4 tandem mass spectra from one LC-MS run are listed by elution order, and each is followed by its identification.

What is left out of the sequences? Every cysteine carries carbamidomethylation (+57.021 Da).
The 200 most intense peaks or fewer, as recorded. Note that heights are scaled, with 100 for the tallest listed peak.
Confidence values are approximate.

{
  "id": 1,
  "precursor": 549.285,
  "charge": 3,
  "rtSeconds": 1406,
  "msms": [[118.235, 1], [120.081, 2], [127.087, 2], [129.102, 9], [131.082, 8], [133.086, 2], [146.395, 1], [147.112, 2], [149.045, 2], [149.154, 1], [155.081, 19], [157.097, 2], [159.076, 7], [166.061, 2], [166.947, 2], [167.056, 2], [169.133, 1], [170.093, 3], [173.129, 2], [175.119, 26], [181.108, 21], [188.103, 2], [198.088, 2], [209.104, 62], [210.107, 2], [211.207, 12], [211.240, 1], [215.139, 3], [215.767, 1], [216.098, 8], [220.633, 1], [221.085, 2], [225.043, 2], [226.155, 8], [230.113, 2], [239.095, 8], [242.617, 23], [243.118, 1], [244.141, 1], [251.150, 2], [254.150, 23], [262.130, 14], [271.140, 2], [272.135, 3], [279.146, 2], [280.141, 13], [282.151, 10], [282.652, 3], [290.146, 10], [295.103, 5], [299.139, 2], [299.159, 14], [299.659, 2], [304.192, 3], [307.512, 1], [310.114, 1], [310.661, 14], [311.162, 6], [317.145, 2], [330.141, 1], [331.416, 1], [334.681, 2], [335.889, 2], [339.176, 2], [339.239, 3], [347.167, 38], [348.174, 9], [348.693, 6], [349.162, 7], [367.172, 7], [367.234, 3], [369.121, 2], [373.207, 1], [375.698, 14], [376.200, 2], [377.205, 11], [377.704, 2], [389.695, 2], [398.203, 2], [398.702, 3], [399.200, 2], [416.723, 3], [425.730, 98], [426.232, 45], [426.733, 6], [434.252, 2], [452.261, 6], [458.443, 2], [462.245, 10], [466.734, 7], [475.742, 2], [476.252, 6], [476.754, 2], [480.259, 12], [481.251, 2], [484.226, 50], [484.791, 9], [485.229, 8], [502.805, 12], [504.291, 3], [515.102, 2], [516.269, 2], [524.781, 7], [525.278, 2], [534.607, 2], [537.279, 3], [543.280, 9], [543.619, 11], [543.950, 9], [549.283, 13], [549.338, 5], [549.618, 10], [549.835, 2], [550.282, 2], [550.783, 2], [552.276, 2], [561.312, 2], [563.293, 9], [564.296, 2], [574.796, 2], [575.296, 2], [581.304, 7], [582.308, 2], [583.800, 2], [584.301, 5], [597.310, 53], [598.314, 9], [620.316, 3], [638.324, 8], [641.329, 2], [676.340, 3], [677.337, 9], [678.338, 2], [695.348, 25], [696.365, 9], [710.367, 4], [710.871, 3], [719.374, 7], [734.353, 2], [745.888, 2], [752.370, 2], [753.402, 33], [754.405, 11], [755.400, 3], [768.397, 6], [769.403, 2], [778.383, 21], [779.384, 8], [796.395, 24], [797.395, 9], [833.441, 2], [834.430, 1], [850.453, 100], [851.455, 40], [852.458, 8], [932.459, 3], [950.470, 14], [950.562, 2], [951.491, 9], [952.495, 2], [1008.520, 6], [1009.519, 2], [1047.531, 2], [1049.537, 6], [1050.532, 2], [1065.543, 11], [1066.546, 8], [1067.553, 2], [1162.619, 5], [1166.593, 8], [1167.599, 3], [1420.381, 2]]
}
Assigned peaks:
y8 850.453
y8^2 425.730
b2 209.104
y5 597.310
y4 484.226
y8^2 isotope 426.232
y8 isotope 851.455
y3 347.167
y7 753.402
y1 175.119
b8 695.348
b9 796.395
int(PGV) 254.150
y4^2 242.617
a2 181.108
b9-18 778.383
int(PG) 155.081
b3-18 262.130
y5^2 299.159
b11 950.470
b7-18^2 310.661
b3 280.141
prec^3 549.283
b5 480.259
y7^2 377.205
y11 1065.543
y7 isotope 754.405
prec-18^3 isotope 543.619
prec^3 isotope 549.618
b6-18^2 282.151
b5-18 462.245
y2 290.146
y3 isotope 348.174
y5 isotope 598.314
prec-18^3 2nd isotope 543.950
b8-18 677.337
int(GV-28) 129.102
prec-18^3 543.280
b9 isotope 797.395
b6-18 563.293
y8 2nd isotope 852.458
b9-18 isotope 779.384
y4 isotope 485.229
b7 638.324
y12 1166.593
int(TGG) 216.098
y11 isotope 1066.546
int(AS-28) 131.082
int(AS) 159.076
y15^2 719.374
b11-18^2 466.734
b6 581.304
b4 367.172
b4-18 349.162
b12 1049.537
y6^2 348.693
y8^2 2nd isotope 426.733
a5 452.261
y10 1008.520
a9 768.397
y9^2 476.252
b7-18^2 isotope 311.162
b13 1162.619
y15-18^2 710.367
y15-18^2 isotope 710.871
b9^2 398.702
y2-18 272.135
int(PGVL) 367.234
int(PGVLH) 504.291
int(LT) 215.139
b6-18^2 isotope 282.652
b7-18 620.316
y12 isotope 1167.599
b11-18 932.459
b6-18 isotope 564.296
y5^2 isotope 299.659
y11-18 1047.531
b2 isotope 210.107
y7^2 isotope 377.704
int(LH) 251.150
y12-18^2 isotope 575.296
b6 isotope 582.308
int(AAS) 230.113
y12^2 583.800
b8-18 isotope 678.338
y10 isotope 1009.519
a9 isotope 769.403
y9^2 isotope 476.754
b12-18^2 516.269
b12 isotope 1050.532
y16-18^2 745.888
int(PG-28) 127.087
b9-18^2 389.695
y12-18^2 574.796
int(TGGT) 317.145
int(GV) 157.097
y11 2nd isotope 1067.553
int(TGG-18) 198.088
b11^2 475.742
b9^2 isotope 399.200
b8-18^2 339.176
int(PGVLHG) 561.312
int(ASLT) 373.207
y3-17 330.141
int(HGN(deam)) 310.114
y4^2 isotope 243.118
Sequence: HAASLTGGTPGVLHGN(deam)R - 98%
Modified residues: deamidation on N16
Chemical formula: C69H112N24O23
Monoisotopic mass: 1644.8332 Da
Backbone bonds with an ion: 15 of 16

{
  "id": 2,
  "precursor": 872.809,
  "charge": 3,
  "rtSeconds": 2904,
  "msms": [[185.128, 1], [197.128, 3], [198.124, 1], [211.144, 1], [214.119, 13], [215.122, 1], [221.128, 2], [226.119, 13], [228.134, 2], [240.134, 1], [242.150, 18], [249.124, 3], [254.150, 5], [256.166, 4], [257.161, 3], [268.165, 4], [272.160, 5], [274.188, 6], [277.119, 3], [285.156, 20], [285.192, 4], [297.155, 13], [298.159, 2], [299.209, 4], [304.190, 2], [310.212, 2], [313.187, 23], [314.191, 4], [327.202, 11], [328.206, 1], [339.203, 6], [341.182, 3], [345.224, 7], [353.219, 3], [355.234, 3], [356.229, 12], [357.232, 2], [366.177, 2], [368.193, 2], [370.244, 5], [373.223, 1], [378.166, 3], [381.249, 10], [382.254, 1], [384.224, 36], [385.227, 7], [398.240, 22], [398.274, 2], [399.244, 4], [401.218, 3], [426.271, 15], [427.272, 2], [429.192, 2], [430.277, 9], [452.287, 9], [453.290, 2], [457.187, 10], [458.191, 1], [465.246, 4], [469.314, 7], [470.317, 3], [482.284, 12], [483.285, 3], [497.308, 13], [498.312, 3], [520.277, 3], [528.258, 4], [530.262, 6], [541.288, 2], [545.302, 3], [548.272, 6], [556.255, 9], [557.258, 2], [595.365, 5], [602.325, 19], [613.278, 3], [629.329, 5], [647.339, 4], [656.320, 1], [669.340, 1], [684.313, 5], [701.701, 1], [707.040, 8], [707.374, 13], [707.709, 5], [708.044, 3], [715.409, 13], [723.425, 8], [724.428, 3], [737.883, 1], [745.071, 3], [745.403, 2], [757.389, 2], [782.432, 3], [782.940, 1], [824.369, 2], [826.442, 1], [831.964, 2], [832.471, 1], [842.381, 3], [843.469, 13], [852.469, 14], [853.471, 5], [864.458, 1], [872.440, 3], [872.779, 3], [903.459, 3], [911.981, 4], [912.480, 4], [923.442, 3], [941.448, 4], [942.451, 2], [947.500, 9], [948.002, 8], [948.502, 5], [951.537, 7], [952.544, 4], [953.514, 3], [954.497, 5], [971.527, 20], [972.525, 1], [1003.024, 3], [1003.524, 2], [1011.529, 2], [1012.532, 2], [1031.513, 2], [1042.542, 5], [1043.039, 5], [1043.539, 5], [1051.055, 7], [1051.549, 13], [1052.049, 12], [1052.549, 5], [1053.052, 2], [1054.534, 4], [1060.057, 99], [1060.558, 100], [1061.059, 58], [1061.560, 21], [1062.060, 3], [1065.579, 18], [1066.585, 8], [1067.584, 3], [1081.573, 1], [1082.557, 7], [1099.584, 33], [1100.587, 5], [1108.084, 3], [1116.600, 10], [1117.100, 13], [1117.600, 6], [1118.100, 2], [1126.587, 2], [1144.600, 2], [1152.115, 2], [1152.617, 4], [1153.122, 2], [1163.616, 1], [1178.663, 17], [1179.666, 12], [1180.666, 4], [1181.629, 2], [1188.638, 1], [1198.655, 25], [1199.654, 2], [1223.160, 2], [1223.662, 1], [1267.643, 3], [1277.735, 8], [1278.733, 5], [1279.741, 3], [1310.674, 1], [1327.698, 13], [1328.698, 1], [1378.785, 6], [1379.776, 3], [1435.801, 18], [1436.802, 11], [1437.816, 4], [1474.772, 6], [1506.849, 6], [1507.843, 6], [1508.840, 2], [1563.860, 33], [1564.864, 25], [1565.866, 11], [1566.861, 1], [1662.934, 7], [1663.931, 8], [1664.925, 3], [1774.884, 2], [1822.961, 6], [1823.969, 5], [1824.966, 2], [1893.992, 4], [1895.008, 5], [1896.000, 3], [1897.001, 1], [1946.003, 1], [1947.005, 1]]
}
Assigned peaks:
y20^2 isotope 1060.558
y20^2 1060.057
y20^2 2nd isotope 1061.059
b5 384.224
y15 1563.860
y15 isotope 1564.864
b4 313.187
y20^2 3rd isotope 1061.560
int(VGAG) 285.156
y9 1065.579
y13 1435.801
b3 242.150
y10 1178.663
int(VLNV) 426.271
y7 852.469
int(PQA) 297.155
int(NV) 214.119
b6 497.308
y21^2 isotope 1117.100
int(PQ) 226.119
y20-17^2 1051.549
y10 isotope 1179.666
a5 356.229
y4 482.284
y20-17^2 isotope 1052.049
y13 isotope 1436.802
int(VLN) 327.202
y15 2nd isotope 1565.866
y21^2 1116.600
int(PQAC) 457.187
int(PQACV) 556.255
y18^2 947.500
y16 isotope 1663.931
y6 723.425
y9 isotope 1066.585
y18^2 isotope 948.002
y11 1277.735
a6 469.314
y16 1662.934
y3 345.224
y8 951.537
y20-18^2 1051.055
b5 isotope 385.227
y12 1378.785
y14 1506.849
int(LPQ) 339.203
y21^2 2nd isotope 1117.600
y14 isotope 1507.843
y2 274.188
y17 1822.961
y18^2 2nd isotope 948.502
y20-17^2 2nd isotope 1052.549
y17 isotope 1823.969
y18 isotope 1895.008
y7 isotope 853.471
y11 isotope 1278.733
y5 595.365
y13 2nd isotope 1437.816
y18 1893.992
y22^2 isotope 1152.617
a4 285.192
y10 2nd isotope 1180.666
y17^2 isotope 912.480
int(AAL) 256.166
y8 isotope 952.544
y17^2 911.981
b4 isotope 314.191
int(AALP) 353.219
b6 isotope 498.312
y6 isotope 724.428
y11 2nd isotope 1279.741
y19-17^2 1003.024
y21-17^2 1108.084
y16 2nd isotope 1664.925
y15^2 782.432
y18 2nd isotope 1896.000
y4 isotope 483.285
y9 2nd isotope 1067.584
int(PQACVG) 613.278
a6 isotope 470.317
y2-17 257.161
int(PQACV) isotope 557.258
y14 2nd isotope 1508.840
y22^2 1152.115
y24^2 1223.160
y17 2nd isotope 1824.966
y16^2 831.964
y19^2 1011.529
int(PQA) isotope 298.159
a5 isotope 357.232
y22^2 2nd isotope 1153.122
y20-17^2 3rd isotope 1053.052
int(VLNV) isotope 427.272
y19-17^2 isotope 1003.524
y21^2 3rd isotope 1118.100
int(LN) 228.134
int(VLN) isotope 328.206
int(NV) isotope 215.122
y15 3rd isotope 1566.861
int(PQAC) isotope 458.191
y16^2 isotope 832.471
int(AL) 185.128
y15^2 isotope 782.940
y18 3rd isotope 1897.001
y24^2 isotope 1223.662
int(LP) 211.144
int(PQ-28) 198.124
Sequence: AVAAALPQACVGAGTVLNVEQLHAVR via the M+1 peak - 99%
Modified residues: only the fixed ones
Chemical formula: C113H191N35O34S
Monoisotopic mass: 2614.4013 Da
Backbone bonds with an ion: 23 of 25

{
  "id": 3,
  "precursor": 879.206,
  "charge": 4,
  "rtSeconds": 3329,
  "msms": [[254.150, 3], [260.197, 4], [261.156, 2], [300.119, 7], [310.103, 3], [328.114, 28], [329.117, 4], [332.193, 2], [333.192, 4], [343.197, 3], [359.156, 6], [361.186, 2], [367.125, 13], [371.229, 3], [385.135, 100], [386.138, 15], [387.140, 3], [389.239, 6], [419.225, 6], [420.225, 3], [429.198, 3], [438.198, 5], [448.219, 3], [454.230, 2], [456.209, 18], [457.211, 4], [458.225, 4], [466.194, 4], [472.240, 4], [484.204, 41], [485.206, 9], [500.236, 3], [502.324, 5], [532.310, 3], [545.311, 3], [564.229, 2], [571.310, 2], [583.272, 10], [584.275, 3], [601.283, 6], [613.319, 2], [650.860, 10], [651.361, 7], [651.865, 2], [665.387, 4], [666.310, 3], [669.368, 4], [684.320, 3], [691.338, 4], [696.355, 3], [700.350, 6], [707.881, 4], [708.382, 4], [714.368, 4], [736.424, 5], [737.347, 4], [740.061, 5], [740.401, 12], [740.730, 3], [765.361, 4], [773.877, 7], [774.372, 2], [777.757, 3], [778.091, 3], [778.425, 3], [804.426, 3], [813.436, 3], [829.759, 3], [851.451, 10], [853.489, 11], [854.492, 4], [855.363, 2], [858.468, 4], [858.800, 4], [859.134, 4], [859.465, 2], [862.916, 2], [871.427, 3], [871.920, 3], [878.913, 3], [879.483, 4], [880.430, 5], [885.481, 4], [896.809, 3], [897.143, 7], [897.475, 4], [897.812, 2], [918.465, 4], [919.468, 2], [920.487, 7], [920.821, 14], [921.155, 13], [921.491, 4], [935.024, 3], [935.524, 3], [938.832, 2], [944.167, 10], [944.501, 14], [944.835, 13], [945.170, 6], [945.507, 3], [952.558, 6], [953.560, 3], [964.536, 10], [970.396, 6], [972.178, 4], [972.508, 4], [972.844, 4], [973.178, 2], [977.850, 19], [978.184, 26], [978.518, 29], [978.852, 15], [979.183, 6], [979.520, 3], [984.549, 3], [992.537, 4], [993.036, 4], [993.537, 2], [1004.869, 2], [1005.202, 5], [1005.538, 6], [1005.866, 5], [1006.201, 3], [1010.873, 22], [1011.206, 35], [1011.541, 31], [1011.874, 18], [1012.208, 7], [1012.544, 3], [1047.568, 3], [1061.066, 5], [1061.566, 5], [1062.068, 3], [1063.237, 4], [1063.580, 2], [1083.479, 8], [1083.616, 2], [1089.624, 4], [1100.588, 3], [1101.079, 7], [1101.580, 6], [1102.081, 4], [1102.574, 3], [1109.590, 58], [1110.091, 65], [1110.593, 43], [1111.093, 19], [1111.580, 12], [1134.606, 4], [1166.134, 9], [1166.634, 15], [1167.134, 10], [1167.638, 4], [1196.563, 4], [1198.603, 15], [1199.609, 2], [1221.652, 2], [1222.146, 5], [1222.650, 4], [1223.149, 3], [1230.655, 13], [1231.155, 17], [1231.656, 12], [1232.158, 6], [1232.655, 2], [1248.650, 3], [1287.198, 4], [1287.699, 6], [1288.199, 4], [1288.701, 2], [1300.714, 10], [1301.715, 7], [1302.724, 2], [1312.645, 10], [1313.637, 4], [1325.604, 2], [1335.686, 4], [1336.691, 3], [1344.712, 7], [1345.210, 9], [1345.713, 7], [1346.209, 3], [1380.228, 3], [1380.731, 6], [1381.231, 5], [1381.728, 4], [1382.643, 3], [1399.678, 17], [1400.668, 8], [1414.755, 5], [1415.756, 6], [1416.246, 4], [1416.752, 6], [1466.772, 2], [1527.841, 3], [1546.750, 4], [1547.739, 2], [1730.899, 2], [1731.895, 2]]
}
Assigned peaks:
b4 385.135
y21^2 isotope 1110.091
y21^2 1109.590
y21^2 2nd isotope 1110.593
b5 484.204
y29^3 isotope 1011.206
y29^3 2nd isotope 1011.541
y28^3 2nd isotope 978.518
b3 328.114
y28^3 isotope 978.184
y29^3 1010.873
y28^3 977.850
y21^2 3rd isotope 1111.093
y29^3 3rd isotope 1011.874
a5 456.209
y23^2 isotope 1231.155
b4 isotope 386.138
y28^3 3rd isotope 978.852
y22^2 isotope 1166.634
y26^3 isotope 920.821
y27^3 isotope 944.501
b4-18 367.125
y23^2 1230.655
y27^3 2nd isotope 944.835
y26^3 2nd isotope 921.155
y23^2 2nd isotope 1231.656
y8 740.401
y9 853.489
y13^2 650.860
y22^2 2nd isotope 1167.134
y13 1300.714
b6 583.272
y27^3 944.167
y22^2 1166.134
b5 isotope 485.206
y25^2 isotope 1345.210
y13 isotope 1301.715
y13^2 isotope 651.361
y26^3 920.487
y25^2 1344.712
y25^2 2nd isotope 1345.713
y25^3 isotope 897.143
a3 300.119
y21-17^2 1101.079
y24^2 isotope 1287.699
y27^2 1415.756
y21-17^2 isotope 1101.580
y10 952.558
y27^2 2nd isotope 1416.752
y5 419.225
y26^2 isotope 1380.731
int(TAAD) 359.156
y27^3 3rd isotope 945.170
y23^2 3rd isotope 1232.158
y14 1414.755
y23-17^2 1222.146
y20^2 isotope 1061.566
y26^2 2nd isotope 1381.231
y20^2 1061.066
y21^3 740.061
y17^2 885.481
y24^3 isotope 858.800
y19^2 992.537
b3 isotope 329.117
y7 669.368
y9 isotope 854.492
y24^2 1287.198
y22^2 3rd isotope 1167.638
y21-17^2 2nd isotope 1102.081
y24^3 858.468
b5-18 466.194
y14^2 isotope 708.382
y19^2 isotope 993.036
y24^2 2nd isotope 1288.199
y11 1089.624
y27^2 isotope 1416.246
y25^3 2nd isotope 897.475
a5 isotope 457.211
y14^2 707.881
y26^2 3rd isotope 1381.728
b8-18 737.347
y26^3 3rd isotope 921.491
y24^3 2nd isotope 859.134
y23-17^2 isotope 1222.650
int(PHDVEI) 691.338
b7-18 666.310
int(VVTA) 371.229
int(ADIE) 429.198
y25^3 896.809
y5 isotope 420.225
y25^2 3rd isotope 1346.209
y6 532.310
b6 isotope 584.275
y22^3 isotope 778.091
y26^2 1380.228
int(VTAA) 343.197
y22^3 777.757
y22^3 2nd isotope 778.425
b3-18 310.103
y23-17^2 2nd isotope 1223.149
y18^2 935.024
y20^2 2nd isotope 1062.068
b7 684.320
y18^2 isotope 935.524
y21-18^2 1100.588
y10 isotope 953.560
y21-17^2 3rd isotope 1102.574
y11^2 545.311
y15 1527.841
b4 2nd isotope 387.140
y24^2 3rd isotope 1288.701
y3 261.156
y13^2 2nd isotope 651.865
y24^3 3rd isotope 859.465
y23-18^2 1221.652
y13 2nd isotope 1302.724
y4 332.193
y25^3 3rd isotope 897.812
y19^2 2nd isotope 993.537
Sequence: (+26)-DGEGVVTAADIELPHDVEIINPNHVIAHLSAGGK - 85%; alternatively other - 15%
Modified residues: an acetaldehyde adduct on the N-terminus
Monoisotopic mass: 3512.7900 Da
Backbone bonds with an ion: 27 of 33

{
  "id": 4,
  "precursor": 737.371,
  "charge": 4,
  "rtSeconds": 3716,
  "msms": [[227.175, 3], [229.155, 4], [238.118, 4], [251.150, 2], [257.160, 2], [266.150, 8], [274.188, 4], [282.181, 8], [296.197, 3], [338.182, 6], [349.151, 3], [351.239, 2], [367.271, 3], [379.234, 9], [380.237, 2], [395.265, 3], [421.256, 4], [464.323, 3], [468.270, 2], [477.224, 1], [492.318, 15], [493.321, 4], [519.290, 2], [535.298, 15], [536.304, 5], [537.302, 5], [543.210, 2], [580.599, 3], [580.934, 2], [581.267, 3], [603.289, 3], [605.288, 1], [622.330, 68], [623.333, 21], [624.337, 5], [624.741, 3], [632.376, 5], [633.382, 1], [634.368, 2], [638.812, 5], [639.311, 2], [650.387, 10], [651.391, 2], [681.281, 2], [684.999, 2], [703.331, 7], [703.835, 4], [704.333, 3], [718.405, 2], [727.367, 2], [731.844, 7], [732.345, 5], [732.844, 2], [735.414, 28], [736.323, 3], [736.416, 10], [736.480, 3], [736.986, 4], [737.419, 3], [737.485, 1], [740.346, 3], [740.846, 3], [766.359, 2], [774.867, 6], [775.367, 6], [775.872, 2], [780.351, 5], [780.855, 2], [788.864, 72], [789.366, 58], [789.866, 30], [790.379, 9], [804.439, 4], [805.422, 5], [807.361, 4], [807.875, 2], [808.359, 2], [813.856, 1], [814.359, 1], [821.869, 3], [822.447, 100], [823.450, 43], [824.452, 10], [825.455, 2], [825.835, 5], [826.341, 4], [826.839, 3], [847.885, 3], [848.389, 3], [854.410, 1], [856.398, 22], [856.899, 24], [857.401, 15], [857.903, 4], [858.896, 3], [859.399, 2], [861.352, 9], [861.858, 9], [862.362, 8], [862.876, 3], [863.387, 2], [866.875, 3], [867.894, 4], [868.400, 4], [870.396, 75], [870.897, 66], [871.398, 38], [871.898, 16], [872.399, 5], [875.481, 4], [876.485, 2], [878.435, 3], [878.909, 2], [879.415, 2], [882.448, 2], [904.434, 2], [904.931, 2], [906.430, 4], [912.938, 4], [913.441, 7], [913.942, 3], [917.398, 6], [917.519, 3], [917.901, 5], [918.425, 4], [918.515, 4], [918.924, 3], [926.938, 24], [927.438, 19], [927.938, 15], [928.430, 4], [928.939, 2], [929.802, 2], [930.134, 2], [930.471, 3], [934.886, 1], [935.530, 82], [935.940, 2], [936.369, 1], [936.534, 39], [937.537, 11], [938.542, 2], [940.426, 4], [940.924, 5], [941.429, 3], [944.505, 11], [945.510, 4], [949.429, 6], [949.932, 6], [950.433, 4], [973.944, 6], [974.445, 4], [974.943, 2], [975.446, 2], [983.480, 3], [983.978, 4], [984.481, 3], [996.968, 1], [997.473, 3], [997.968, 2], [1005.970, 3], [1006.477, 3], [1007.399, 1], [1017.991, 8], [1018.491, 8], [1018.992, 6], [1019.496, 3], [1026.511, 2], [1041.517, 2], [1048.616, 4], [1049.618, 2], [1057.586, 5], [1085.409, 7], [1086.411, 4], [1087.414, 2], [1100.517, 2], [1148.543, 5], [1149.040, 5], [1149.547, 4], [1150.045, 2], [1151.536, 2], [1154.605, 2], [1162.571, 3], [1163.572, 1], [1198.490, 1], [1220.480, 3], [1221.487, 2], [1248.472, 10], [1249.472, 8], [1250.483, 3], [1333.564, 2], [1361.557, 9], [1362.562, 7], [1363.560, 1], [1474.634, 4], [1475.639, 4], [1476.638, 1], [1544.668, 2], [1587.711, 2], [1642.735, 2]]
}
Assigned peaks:
y7 822.447
y8 935.530
y5 622.330
y7 isotope 823.450
y8 isotope 936.534
y6 735.414
y5 isotope 623.333
y4 535.298
int(PPALL) 492.318
y8 2nd isotope 937.537
y6 isotope 736.416
y7 2nd isotope 824.452
b7 650.387
int(PPAL) 379.234
int(PAL) 282.181
int(PPA) 266.150
b17^2 949.429
b17^2 isotope 949.932
y19^2 isotope 1149.040
b17-17^2 940.924
b7-18 632.376
y4 isotope 536.304
y7-17 805.422
y5 2nd isotope 624.337
y19^2 1148.543
y3 421.256
b3-18 238.118
y7-18 804.439
b17-18^2 940.426
y19^2 2nd isotope 1149.547
y2 274.188
y8-18 isotope 918.515
int(PPALL) isotope 493.321
y9 1048.616
b16^2 isotope 868.400
b16^2 867.894
b17^2 2nd isotope 950.433
b16-18^2 858.896
y8-18 917.519
b17-17^2 isotope 941.429
y24^3 2nd isotope 930.471
y6 2nd isotope 737.419
b21^2 1162.571
b18^2 1005.970
int(PALL) 395.265
int(LL) 227.175
b18^2 isotope 1006.477
int(SNF) 349.151
b18-18^2 isotope 997.473
y24^3 isotope 930.134
b6-18 519.290
y9 isotope 1049.618
b18-18^2 2nd isotope 997.968
y8 3rd isotope 938.542
b7 isotope 651.391
b16-18^2 isotope 859.399
y2-17 257.160
y19^2 3rd isotope 1150.045
y7 3rd isotope 825.455
y24^3 929.802
y8^2 468.270
int(PPAL) isotope 380.237
b18-18^2 996.968
b7-18 isotope 633.382
Sequence: GTPPALLPECFHNEGNYIISLSNFVR via the M+1 peak - 90%
Modified residues: only the fixed ones
Chemical formula: C133H201N35O39S
Monoisotopic mass: 2944.4542 Da
Backbone bonds with an ion: 11 of 25

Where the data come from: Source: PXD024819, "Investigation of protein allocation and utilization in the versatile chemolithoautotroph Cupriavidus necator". Species: Cupriavidus necator H16. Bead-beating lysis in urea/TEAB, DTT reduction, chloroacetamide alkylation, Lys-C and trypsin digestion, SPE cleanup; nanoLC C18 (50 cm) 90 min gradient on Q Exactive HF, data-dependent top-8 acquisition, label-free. Recorded for this sample: strain: H16 (DSM 428); genome: GCA_000009285.2; material: whole cells; setting: chemostat steady state; medium: minimal medium, ammonium limitation (fructose carbon source); dilution rate: 0.20 per hour. Enzyme used for proteolysis: trypsin. Fragmentation was carried out by HCD, with Q Exactive HF as the instrument.